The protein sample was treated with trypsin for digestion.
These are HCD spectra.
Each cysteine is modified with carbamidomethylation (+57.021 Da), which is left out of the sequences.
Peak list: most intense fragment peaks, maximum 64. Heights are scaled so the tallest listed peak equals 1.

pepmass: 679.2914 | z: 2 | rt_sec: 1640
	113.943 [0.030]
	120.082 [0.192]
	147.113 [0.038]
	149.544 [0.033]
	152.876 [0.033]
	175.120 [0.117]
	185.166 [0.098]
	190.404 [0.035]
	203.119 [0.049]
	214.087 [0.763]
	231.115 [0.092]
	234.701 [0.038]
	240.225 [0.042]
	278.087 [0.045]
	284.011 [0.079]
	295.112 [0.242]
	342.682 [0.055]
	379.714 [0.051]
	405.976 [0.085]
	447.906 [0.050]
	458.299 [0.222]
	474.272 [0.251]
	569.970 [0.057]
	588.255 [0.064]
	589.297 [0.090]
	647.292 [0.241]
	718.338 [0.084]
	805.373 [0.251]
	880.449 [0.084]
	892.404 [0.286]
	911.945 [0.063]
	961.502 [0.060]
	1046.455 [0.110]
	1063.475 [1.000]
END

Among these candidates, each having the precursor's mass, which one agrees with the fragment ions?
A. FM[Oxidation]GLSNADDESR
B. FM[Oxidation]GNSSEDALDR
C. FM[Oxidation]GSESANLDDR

B
b and y ions matched in the spectrum: 3 for A, 8 for B and 3 for C.

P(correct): 99%
Identified fragments: y1 (175.120), y4 (474.272), y5 (589.297), y6 (718.338), y7 (805.373), y8 (892.404), y10 (1063.475), b2 (295.112), b2-CH4SO (231.115), prec-CH4SO++ (647.292), immonium F (120.082)